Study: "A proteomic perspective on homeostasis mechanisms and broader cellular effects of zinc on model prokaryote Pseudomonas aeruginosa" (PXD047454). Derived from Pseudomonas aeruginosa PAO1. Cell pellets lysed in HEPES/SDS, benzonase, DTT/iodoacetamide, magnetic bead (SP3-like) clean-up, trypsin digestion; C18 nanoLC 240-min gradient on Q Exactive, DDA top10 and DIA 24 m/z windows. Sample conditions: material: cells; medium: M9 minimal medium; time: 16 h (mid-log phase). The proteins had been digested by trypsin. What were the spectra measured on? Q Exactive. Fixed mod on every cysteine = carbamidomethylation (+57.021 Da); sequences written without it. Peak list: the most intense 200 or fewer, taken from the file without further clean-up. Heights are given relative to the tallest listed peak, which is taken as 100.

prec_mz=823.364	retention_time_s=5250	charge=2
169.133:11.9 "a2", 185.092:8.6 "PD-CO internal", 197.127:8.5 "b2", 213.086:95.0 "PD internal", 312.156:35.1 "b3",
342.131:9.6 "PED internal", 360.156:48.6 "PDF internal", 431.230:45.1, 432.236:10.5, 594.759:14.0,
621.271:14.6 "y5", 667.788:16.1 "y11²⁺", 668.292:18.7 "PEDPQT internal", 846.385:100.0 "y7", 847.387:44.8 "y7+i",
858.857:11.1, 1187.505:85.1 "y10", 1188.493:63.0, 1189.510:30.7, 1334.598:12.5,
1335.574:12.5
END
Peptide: VPDFPEDPQTDEEK
Est. probability: 90%
Modified residues: none
Elemental formula: C71H104N16O29
Explained intensity: 71%
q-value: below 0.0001
Protein match: Isocitrate dehydrogenase [NADP] (idh, Q9I0L4)
Protein's organism: Pseudomonas aeruginosa
Precursor neutral mass: 1644.713 Da